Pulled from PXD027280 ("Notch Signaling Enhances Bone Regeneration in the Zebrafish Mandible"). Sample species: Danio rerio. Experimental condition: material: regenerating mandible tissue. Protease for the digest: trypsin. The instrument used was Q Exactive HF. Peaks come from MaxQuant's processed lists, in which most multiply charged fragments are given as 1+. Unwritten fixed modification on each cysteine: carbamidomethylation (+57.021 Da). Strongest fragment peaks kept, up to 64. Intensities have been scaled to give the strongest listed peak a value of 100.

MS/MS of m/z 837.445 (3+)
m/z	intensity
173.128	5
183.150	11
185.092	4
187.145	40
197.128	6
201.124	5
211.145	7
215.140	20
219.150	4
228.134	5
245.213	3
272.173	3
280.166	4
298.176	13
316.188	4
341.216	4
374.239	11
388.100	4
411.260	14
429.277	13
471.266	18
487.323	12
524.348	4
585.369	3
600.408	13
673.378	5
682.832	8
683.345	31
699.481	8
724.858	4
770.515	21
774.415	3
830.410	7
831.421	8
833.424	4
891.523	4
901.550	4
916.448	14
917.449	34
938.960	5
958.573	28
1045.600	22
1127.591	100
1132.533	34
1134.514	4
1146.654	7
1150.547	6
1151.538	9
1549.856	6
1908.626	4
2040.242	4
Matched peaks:
  197.13 b2
  280.17 b3-H2O
  298.18 b3
  316.19 int. ITT
  341.22 int. ILN
  374.24 y3
  487.32 y4
  600.41 y5
  699.48 y6
  770.52 y7
  901.55 y8
  916.45 b8
  958.57 y9
  1045.60 y10
  1132.53 b10-H2O
  1146.65 y11
  1150.55 b10
Suggested sequence: VPTFLNEDFSITTSGMAVILNIK (secure, 98%)
Modified residues: none
Formula: C114H184N26O35S
Calculated mass: 2509.3138 Da
Intensity explained: 34%
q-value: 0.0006
Protein: Uncharacterized protein muc5.2 (muc5.2, A0AB32TF33)
Position in protein: 5493-5515
Protein's organism: Danio rerio
Observed mass: 2509.313 Da